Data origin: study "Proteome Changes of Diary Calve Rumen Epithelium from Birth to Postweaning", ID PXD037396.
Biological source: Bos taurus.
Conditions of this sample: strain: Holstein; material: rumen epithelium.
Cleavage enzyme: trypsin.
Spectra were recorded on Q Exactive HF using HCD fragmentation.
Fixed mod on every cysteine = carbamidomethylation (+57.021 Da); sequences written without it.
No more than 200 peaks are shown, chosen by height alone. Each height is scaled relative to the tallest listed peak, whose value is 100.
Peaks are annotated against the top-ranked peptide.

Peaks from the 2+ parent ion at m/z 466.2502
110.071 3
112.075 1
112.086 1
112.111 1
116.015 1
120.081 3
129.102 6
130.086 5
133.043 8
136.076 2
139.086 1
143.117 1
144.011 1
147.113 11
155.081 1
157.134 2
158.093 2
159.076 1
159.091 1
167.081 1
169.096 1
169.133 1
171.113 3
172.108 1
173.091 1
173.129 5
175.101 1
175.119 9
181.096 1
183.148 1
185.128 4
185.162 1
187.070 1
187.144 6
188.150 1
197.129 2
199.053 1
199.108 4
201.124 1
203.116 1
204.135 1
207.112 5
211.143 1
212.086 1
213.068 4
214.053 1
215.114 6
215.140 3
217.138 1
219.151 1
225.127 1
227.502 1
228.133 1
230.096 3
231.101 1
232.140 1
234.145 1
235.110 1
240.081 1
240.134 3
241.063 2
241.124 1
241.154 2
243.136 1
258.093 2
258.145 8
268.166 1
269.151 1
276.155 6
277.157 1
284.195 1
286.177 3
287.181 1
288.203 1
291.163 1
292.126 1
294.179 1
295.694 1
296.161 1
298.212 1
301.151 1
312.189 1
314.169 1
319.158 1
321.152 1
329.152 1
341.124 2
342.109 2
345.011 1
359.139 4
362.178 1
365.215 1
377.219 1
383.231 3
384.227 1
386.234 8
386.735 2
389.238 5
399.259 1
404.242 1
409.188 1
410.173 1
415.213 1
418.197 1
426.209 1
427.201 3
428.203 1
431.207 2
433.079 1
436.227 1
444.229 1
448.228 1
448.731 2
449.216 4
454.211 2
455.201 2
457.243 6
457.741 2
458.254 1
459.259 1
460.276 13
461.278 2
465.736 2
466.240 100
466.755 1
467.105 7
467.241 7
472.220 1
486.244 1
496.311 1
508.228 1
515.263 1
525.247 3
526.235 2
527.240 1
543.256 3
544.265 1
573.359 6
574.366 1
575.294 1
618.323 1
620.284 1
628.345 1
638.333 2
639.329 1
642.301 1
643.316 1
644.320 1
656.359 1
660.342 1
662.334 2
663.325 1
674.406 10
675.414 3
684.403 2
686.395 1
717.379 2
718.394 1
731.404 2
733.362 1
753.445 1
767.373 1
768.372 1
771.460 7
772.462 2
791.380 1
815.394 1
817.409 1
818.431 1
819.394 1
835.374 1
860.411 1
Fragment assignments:
| m/z | ion |
|---|---|
| 460.276 | y4 |
| 147.113 | y1 |
| 674.406 | y6 |
| 386.234 | y7++ |
| 133.043 | a1 |
| 258.145 | y2-H2O |
| 771.460 | y7 |
| 187.144 | internal-TI-CO |
| 276.155 | y2 |
| 129.102 | y1-H2O |
| 573.359 | y5 |
| 457.243 | prec-H2O++ |
| 389.238 | y3 |
| 130.086 | y1-NH3 |
| 359.139 | b3 |
| 185.128 | internal-IA |
| 199.108 | internal-PT |
| 171.113 | internal-PT-CO |
| 383.231 | internal-PTIA |
| 543.256 | b5 |
| 215.140 | internal-TI |
| 675.414 | y6 M+1 |
| 230.096 | a2 |
| 286.177 | internal-TIA |
| 525.247 | b5-H2O |
| 457.741 | prec-H2O++ M+1 |
| 772.462 | y7 M+1 |
| 386.735 | y7++ M+1 |
| 258.093 | b2 |
| 454.211 | b4-H2O |
| 157.134 | internal-IA-CO |
| 341.124 | b3-H2O |
| 197.129 | internal-TI-H2O |
| 461.278 | y4 M+1 |
| 638.333 | b6-H2O |
| 496.311 | internal-PTIAL |
| 767.373 | b7-H2O |
| 574.366 | y5 M+1 |
| 472.220 | b4 |
| 314.169 | internal-ALE |
| 181.096 | internal-PT-H2O |
| 753.445 | y7-H2O |
| 240.081 | b2-H2O |
| 444.229 | a4 |
| 296.161 | internal-ALE-H2O |
| 298.212 | internal-IAL |
| 268.166 | internal-TIA-H2O |
| 768.372 | b7-H2O M+1 |
| 277.157 | y2 M+1 |
| 515.263 | a5 |
| 399.259 | internal-TIAL |
| 231.101 | a2 M+1 |
| 287.181 | internal-TIA M+1 |
ID: CPTIALEK (confident, 99%)
Theoretical neutral mass: 930.4845 Da; Error: +1.5 ppm; Bond coverage: 7 of 7; Protein match: Desmoglein 3 (DSG3, E1BM91); Protein positions: 491-498; Organism: Bos taurus; Order not fixed by the main ion series: none